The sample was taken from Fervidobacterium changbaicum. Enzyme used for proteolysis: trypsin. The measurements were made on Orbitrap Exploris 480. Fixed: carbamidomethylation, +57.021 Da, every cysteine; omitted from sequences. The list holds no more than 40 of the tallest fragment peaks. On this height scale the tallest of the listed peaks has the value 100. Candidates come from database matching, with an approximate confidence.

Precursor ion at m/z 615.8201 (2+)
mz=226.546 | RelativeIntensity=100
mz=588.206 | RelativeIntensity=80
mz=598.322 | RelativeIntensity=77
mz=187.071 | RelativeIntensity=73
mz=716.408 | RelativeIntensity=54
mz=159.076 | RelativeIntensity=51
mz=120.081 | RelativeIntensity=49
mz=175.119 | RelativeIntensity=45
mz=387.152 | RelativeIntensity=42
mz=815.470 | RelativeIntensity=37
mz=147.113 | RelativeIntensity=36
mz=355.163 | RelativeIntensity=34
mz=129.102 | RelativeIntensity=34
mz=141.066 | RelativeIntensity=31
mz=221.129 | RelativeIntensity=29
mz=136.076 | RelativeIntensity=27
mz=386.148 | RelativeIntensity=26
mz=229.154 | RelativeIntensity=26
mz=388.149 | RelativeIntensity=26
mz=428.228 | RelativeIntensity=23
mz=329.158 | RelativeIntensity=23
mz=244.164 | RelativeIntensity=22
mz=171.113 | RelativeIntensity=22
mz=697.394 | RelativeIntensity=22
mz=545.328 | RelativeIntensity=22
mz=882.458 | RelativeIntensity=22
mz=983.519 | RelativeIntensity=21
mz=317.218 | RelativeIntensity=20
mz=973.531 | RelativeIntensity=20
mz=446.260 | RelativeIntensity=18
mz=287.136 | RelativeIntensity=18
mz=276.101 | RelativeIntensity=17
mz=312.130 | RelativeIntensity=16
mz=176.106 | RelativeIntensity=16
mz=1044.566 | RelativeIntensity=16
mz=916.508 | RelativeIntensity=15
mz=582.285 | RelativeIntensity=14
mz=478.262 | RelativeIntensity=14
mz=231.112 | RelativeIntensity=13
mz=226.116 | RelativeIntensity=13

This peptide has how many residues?
The peptide has 13 residues.

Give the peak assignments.
| m/z | ion |
|---|---|
| 129.10 | y(1)-H2O+ |
| 147.11 | y(1)+ |
| 159.08 | a(2)+ |
| 187.07 | b(2)+ |
| 229.15 | y(2)-NH3+ |
| 287.14 | int AGTG |
| 317.22 | y(3)+ |
| 446.26 | y(4)+ |
| 478.26 | y(10)-H2O++ |
| 545.33 | y(5)+ |
| 916.51 | y(9)+ |
| 973.53 | y(10)+ |
| 1044.57 | y(11)+ |

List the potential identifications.
  GEAGTGNVVEAVK [very high]

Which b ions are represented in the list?
b2.